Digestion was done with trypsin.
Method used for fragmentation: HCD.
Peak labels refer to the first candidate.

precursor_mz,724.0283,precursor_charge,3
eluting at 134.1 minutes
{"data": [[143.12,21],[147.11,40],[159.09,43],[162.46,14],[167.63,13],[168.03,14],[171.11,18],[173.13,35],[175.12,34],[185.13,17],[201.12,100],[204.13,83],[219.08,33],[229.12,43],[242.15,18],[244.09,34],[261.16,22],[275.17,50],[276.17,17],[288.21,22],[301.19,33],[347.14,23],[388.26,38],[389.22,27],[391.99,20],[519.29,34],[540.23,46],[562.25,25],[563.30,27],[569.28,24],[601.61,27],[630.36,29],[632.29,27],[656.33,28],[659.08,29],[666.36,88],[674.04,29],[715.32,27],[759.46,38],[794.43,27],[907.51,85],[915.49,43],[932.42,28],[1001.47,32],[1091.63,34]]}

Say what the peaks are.
* 666.36 = y6
* 907.51 = y8
* 204.13 = y2
* 275.17 = y3
* 147.11 = y1
* 388.26 = y4
* 519.29 = y5
* 1091.63 = y10
* 932.42 = b9
* 794.43 = y7
* 389.22 = int LQF
* 715.32 = b7-18
* 347.14 = int AM[Oxidation]Q
* 143.12 = a2
* 171.11 = b2
* 242.15 = int LAG

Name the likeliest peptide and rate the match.
VAM[Oxidation]QDATAQM[Oxidation]ALLQFMLAGK (0.99)

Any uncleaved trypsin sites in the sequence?
No site was missed.

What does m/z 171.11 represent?
m/z 171.11 is due to b2, that is, the first 2 residues (VA), charge 1+.